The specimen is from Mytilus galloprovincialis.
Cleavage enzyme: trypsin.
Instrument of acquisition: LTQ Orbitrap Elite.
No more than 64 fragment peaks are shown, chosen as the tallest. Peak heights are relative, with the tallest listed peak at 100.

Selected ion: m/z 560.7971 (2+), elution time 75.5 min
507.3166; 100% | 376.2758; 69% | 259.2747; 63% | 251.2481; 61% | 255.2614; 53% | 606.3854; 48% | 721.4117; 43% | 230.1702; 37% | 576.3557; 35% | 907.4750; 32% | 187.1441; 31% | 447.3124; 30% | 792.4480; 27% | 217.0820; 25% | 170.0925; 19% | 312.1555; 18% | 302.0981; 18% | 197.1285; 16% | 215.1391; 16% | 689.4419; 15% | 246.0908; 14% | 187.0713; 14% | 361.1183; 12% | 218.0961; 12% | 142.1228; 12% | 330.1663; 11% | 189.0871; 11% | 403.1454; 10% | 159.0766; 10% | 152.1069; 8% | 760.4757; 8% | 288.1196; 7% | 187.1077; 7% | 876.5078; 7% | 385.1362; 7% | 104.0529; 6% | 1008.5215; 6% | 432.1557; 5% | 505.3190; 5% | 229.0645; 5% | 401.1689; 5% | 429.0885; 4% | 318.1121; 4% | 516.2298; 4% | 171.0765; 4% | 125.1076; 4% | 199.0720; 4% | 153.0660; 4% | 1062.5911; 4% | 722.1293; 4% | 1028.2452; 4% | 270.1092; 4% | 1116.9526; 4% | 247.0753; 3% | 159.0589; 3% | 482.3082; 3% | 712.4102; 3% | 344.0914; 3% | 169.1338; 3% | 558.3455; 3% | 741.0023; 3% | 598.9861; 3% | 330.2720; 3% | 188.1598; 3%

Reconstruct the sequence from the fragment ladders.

With m/z 560.7971 and charge 2+, the precursor has a neutral mass of 1119.580 Da.

y-ion ladder, read starting at the C-terminus, from H2O plus a proton (19.018):
y1 376.2758: +357.2580 = K(+229.16)
y2 447.3124: +71.0366 = A
y3 576.3557: +129.0433 = E
y4 689.4419: +113.0862 = L/I
y5 760.4757: +71.0338 = A
End of the y ladder to MH+: 360.11 = an unassigned stretch

b ladder, read from the N-terminal end, beginning with a proton (1.007):
b2 246.0908: +245.0835 = a gap that may be M + N (this step gives no order)
b3 361.1183: +115.0275 = D
b4 432.1557: +71.0374 = A

Sequence with mass gaps: [245.0835]DALEAK(+229.16). L stands for leucine or isoleucine, which have the same mass.

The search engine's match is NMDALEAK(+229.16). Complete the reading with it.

- NM: calculated 245.083, observed 245.0835
Peptide mass: 1119.580 Da (calculated).

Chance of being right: 99%
Fragment matches: 376.2758 y1 | 447.3124 y2 | 576.3557 y3 | 689.4419 y4 | 760.4757 y5 | 246.0908 b2 | 361.1183 b3 | 432.1557 b4 | 558.3455 y3-H2O | 229.0645 b2-NH3 | 344.0914 b3-NH3 | 218.0961 a2 | 318.1121 internal MDA | 104.0529 imm. M | 230.1702 cleaved tag